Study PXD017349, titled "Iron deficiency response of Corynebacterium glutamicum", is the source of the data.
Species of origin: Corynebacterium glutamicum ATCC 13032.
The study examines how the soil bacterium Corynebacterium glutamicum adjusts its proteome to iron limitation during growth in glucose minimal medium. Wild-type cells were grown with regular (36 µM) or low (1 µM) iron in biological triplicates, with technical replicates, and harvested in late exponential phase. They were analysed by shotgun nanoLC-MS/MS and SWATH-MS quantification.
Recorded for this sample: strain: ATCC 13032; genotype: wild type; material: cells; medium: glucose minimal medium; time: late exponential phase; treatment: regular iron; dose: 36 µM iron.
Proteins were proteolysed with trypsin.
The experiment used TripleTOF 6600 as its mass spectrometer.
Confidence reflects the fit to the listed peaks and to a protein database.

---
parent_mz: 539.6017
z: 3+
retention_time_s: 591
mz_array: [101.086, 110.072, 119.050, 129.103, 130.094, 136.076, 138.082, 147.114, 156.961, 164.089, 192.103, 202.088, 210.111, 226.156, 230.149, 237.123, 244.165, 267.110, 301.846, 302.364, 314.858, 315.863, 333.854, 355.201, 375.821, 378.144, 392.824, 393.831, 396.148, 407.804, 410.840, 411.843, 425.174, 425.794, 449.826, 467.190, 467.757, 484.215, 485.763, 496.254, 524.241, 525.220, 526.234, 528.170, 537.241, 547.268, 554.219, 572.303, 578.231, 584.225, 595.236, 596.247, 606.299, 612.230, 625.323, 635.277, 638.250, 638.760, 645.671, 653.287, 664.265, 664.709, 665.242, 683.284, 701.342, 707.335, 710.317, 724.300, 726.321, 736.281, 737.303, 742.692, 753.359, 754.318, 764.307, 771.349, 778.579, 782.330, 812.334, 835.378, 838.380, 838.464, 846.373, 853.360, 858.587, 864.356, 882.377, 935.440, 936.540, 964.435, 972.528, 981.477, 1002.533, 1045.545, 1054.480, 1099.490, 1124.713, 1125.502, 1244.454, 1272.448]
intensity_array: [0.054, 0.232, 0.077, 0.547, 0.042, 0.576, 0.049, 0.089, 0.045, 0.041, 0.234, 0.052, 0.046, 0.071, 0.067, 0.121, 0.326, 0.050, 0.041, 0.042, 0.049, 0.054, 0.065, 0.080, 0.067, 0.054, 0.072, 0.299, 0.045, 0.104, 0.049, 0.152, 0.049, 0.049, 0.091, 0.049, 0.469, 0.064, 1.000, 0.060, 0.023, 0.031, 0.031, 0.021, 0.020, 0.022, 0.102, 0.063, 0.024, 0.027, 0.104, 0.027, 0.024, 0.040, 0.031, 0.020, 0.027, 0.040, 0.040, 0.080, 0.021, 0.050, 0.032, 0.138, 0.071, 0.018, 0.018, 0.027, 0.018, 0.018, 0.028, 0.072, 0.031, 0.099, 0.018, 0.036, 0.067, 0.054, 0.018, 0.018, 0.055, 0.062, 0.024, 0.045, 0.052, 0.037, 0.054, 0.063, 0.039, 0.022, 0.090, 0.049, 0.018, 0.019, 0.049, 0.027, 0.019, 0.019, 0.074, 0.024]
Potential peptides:
1) YTKVASEHEEAQPK [0.90]
Calculated monoisotopic mass: 1615.7842 Da; Explained intensity: 27%; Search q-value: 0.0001; From protein: Uncharacterized protein (Cgl2623, Q8NMF4); Residues: 56-69; Organism: Corynebacterium glutamicum
Labelled peaks: {"y1": 147.114, "y2": 244.165, "y5": 572.303, "y6": 701.342, "y9": 1054.480, "y10": 1125.502, "y1-H2O": 129.103, "y2-H2O": 226.156, "y3-NH3": 355.201, "a2": 237.123, "imm. H": 110.072, "imm. Y": 136.076}